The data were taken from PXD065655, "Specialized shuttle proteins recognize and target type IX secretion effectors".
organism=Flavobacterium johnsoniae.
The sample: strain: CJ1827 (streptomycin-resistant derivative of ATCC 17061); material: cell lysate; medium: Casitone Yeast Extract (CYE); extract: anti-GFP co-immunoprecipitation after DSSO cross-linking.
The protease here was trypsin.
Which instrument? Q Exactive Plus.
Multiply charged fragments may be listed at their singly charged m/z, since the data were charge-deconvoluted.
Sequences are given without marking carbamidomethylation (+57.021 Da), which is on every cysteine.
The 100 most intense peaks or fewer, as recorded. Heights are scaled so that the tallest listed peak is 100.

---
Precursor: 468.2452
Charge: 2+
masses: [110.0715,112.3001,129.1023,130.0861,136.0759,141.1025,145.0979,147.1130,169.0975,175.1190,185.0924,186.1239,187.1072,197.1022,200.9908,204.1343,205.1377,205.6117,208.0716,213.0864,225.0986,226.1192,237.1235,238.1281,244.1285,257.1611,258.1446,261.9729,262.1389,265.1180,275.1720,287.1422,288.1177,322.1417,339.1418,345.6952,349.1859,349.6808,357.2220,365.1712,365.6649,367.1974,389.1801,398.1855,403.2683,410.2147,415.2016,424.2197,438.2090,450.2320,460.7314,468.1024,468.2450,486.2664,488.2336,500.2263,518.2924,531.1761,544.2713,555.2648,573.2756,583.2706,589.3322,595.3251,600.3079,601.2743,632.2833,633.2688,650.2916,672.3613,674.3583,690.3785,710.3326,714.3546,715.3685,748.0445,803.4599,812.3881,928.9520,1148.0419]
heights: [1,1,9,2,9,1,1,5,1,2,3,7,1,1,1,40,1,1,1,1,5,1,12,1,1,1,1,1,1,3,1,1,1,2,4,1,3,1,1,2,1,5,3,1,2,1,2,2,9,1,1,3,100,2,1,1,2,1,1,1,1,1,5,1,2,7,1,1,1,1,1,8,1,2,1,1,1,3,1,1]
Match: KGYVPEDK 0.98
Modified residues: none
Chemical formula: C42H66N10O14
Monoisotopic mass: 934.4760 Da
Precursor error: -0.2 ppm
Explained intensity: 45%
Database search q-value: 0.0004
Precursor neutral mass: 934.476 Da
Order not shown by the fragments: K1-G2, P5-E6
Assigned peaks: [(129.10, "y1-H2O+"), (130.09, "y1-NH3+"), (136.08, "imm(Y)"), (147.11, "y1+"), (169.10, "b2-NH3+"), (186.12, "b2+"), (244.13, "y2-H2O+"), (262.14, "y2+"), (349.19, "b3+"), (468.25, "precursor++"), (488.23, "y4+"), (674.36, "b6+")]